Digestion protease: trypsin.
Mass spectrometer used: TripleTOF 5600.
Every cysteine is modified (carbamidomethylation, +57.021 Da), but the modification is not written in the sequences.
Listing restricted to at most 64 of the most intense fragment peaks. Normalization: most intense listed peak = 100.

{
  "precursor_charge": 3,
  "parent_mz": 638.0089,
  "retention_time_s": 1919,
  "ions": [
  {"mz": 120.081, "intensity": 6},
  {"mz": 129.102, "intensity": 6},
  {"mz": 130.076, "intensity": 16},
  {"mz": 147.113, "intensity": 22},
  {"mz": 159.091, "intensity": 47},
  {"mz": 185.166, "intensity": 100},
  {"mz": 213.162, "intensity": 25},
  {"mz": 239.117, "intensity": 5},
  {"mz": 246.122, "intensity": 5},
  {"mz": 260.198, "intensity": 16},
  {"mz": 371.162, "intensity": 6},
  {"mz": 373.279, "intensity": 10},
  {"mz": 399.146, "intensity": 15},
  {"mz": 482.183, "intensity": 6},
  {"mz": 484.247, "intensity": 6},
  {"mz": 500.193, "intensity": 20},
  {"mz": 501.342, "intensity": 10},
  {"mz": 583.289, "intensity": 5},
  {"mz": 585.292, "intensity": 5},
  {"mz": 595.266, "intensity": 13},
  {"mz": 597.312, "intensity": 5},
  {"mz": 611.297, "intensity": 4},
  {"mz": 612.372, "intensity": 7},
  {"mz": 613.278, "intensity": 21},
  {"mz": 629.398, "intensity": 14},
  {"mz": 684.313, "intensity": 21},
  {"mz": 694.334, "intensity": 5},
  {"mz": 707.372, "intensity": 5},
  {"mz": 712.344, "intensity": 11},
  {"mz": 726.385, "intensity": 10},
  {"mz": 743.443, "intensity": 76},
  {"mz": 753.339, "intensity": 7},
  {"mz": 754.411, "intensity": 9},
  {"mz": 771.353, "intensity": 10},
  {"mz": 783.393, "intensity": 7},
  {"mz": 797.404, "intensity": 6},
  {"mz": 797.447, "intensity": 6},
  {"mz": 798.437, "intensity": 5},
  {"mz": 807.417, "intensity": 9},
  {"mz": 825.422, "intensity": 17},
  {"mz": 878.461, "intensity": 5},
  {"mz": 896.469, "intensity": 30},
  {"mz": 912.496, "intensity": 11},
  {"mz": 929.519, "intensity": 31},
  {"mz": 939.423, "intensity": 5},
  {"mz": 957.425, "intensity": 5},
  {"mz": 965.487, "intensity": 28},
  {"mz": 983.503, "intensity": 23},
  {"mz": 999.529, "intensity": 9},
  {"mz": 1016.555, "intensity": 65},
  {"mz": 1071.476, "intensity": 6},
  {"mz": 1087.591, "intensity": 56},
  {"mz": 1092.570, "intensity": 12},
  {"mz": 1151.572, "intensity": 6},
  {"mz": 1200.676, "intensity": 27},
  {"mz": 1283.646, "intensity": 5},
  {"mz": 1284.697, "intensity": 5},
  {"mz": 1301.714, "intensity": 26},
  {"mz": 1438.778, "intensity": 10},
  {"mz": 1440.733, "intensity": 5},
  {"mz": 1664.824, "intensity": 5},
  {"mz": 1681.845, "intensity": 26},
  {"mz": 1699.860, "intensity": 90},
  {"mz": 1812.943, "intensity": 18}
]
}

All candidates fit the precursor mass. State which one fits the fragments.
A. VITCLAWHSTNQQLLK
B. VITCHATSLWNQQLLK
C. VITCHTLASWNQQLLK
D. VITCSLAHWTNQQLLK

Answer: C

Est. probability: 0.99
Labelled peaks: 129.102 = y(1)-H2O; 147.113 = y(1); 159.091 = imm W; 185.166 = a(2); 213.162 = b(2); 260.198 = y(2); 373.279 = y(3); 399.146 = int(TCH); 500.193 = int(TCHT); 501.342 = y(4); 585.292 = b(10)++; 611.297 = b(5); 612.372 = y(5)-NH3; 629.398 = y(5); 694.334 = b(6)-H2O; 712.344 = b(6); 743.443 = y(6); 807.417 = b(7)-H2O; 825.422 = b(7); 878.461 = b(8)-H2O; 896.469 = b(8); 912.496 = y(7)-NH3; 929.519 = y(7); 965.487 = b(9)-H2O; 983.503 = b(9); 999.529 = y(8)-NH3; 1016.555 = y(8); 1087.591 = y(9); 1151.572 = b(10)-H2O; 1200.676 = y(10); 1284.697 = y(11)-NH3; 1301.714 = y(11); 1438.778 = y(12); 1681.845 = y(14)-H2O; 1699.860 = y(14); 1812.943 = y(15)